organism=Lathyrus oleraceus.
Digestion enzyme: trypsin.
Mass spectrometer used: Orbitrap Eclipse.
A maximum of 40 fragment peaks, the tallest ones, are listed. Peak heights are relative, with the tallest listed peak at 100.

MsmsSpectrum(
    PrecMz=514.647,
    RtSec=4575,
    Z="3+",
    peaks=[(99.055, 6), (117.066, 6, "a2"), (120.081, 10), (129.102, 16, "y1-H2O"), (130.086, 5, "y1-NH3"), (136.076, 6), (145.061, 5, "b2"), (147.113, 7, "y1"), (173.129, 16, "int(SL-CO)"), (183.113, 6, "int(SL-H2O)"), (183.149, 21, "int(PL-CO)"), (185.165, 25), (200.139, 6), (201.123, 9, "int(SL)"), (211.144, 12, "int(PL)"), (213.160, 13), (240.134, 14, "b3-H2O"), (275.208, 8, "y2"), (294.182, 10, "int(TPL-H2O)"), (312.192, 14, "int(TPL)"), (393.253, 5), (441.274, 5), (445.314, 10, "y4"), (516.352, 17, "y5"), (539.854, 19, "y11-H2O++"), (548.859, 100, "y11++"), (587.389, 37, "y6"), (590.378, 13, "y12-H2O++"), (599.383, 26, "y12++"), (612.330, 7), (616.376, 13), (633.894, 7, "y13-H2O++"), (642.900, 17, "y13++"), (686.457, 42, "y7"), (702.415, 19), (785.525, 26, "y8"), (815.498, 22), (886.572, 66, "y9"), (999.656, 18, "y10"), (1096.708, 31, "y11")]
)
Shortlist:
  GSLSTPLTVVAAGLKK | 99%
Share of listed intensity explained: 81% | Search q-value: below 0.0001 | From protein: Uncharacterized protein (KIW84_076842, A0A9D4VZA9) | Order taken from the database: G1-S2, G13-L14